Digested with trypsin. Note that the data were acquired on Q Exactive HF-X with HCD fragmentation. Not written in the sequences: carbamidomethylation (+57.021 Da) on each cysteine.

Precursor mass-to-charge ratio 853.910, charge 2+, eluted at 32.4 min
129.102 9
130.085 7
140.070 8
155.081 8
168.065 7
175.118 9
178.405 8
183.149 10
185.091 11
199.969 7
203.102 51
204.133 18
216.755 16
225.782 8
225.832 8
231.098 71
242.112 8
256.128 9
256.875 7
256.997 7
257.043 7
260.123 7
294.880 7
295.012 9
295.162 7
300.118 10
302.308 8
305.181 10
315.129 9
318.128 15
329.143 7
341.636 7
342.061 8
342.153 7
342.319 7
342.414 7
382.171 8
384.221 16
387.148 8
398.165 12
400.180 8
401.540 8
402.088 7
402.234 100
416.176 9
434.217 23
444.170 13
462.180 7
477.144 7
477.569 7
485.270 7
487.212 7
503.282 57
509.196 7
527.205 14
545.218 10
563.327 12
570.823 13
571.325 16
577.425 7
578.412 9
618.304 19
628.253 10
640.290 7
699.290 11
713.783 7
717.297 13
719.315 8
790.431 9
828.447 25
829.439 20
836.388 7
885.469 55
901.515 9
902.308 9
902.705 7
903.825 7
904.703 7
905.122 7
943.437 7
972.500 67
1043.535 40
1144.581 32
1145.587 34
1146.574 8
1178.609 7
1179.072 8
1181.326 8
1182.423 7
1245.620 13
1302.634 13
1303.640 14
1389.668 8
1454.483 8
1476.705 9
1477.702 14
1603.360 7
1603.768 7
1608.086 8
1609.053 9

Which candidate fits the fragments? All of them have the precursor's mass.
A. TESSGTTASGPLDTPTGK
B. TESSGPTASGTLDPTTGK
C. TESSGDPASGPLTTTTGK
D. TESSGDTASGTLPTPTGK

Option A: TESSGTTASGPLDTPTGK.

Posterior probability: 0.99
What each peak is:
ion	m/z
y(1)-18	129.102
y(1)-17	130.085
internal GP	155.081
a(2)	203.102
y(2)	204.133
b(2)	231.098
internal SGP	242.112
internal PTG	256.128
internal GTT	260.123
b(3)-18	300.118
y(3)	305.181
b(3)	318.128
y(4)-18	384.221
b(4)-18	387.148
y(4)	402.234
b(5)-18	444.170
b(5)	462.180
y(5)-18	485.270
y(5)	503.282
b(6)-18	545.218
y(6)	618.304
b(8)-18	717.297
y(8)	828.447
y(9)	885.469
y(10)	972.500
y(11)	1043.535
y(12)	1144.581
y(12) isotope	1145.587
y(13)	1245.620
y(14)	1302.634
y(14) isotope	1303.640
y(15)	1389.668
y(16)	1476.705
y(16) isotope	1477.702